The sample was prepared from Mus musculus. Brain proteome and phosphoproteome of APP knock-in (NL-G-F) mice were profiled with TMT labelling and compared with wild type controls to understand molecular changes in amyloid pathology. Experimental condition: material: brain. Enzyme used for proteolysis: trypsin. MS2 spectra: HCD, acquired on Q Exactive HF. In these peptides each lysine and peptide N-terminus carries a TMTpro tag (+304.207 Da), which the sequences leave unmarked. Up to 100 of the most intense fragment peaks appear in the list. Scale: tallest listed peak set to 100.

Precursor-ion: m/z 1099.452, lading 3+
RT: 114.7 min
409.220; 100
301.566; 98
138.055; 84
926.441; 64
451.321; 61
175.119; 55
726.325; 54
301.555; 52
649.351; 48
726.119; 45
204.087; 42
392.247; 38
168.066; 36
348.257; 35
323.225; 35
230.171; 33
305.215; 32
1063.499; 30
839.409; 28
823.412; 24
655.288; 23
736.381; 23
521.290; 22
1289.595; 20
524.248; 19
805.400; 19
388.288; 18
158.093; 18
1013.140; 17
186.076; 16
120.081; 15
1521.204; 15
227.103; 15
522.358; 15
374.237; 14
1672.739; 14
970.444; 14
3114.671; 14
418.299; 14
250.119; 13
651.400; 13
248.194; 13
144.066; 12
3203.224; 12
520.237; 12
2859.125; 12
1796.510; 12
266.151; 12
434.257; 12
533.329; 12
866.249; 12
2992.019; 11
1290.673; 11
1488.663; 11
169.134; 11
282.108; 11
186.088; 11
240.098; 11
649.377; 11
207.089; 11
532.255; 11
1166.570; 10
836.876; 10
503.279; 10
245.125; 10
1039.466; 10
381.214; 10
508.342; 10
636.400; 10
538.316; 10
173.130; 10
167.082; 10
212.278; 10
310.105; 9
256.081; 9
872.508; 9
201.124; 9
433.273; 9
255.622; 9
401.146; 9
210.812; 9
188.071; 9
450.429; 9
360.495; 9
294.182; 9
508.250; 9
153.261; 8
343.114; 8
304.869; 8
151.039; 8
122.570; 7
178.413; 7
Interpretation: SEQSSM[+15.9949]S[+79.9663]IEFGQES[+79.9663]PEHSLAMDFSR
Match probability: 99%
Mods: oxidation on M6, phosphorylation on S7 and phosphorylation on S14
Chemical formula: C125[13C]7H205N33[15N]2O55P2S2
Calculated mass: 3295.3412 Da
Protein: Microtubule-associated protein 1B (Map1b, P14873)
Species: Mus musculus
What each peak is:
175.119  y1+
409.220  y3+
524.248  y4+
655.288  y5+
726.325  y6+
839.409  y7+
926.441  y8+
1063.499  y9+
532.255  y9++
1289.595  y11+
392.247  b1+
521.290  b2+
649.351  b3+
736.381  b4+
823.412  b5+
970.444  b6+
158.093  y1-NH3+
245.125  y2-NH3+
1672.739  y15-H3PO4+
836.876  y15-H3PO4++
503.279  b2-H2O+
805.400  b5-H2O+
1039.466  b7-H3PO4+
120.081  immonium F
305.215  intact tag